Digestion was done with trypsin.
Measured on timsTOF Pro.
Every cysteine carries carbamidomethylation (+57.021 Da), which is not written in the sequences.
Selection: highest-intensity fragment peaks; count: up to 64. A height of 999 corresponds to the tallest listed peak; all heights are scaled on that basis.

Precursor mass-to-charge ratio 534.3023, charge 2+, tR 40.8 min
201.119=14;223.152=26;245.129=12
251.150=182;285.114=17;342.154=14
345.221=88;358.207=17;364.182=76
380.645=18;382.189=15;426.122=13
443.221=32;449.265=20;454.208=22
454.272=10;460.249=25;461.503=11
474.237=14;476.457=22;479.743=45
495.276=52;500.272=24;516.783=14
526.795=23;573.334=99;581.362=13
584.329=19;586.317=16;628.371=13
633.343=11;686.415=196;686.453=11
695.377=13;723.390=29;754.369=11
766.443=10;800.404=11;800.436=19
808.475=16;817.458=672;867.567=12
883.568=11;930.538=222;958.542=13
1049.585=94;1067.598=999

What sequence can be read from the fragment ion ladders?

In neutral form, the 2+ precursor at m/z 534.3023 has a mass of 1066.590 Da.

y ladder from the C-terminus, baseline water + proton = 19.018:
y? 345.221: +326.203 = a gap, left open
y? 460.249: +115.028 = D
y? 573.334: +113.085 = L/I
y? 686.415: +113.081 = L/I
y? 817.458: +131.043 = M
y? 930.538: +113.080 = L/I
Spacing between the final y ion and MH+: 137.06 = H

b series | from N-terminus | start H+ (1.007):
b2 251.150: +250.143 = possibly H + L/I (order not shown)
b3 382.189: +131.039 = M
b4 495.276: +113.087 = L/I
b6 723.390: +228.114 = possibly D + L/I, or E + V (order not shown)
Remainder from the last b ion to MH+ minus water: 326.20 = a gap, left open

These singly charged ions give only part of the sequence: HLMLLD<gap 326.203>. Mass does not tell L from I, so L stands for either.

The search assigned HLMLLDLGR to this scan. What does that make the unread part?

326.203: LGR, 326.207 by calculation
Calculated mass 1066.596 Da; observed 1066.590 Da.

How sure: 99%
Marked peaks: y3 (345.22), y4 (460.25), y5 (573.33), y6 (686.42), y7 (817.46), y8 (930.54), b2 (251.15), b3 (382.19), b4 (495.28), b6 (723.39), y4-NH3 (443.22), y7-NH3 (800.44), b3-H2O (364.18), a2 (223.15), precursor (1067.60), internal LM (245.13)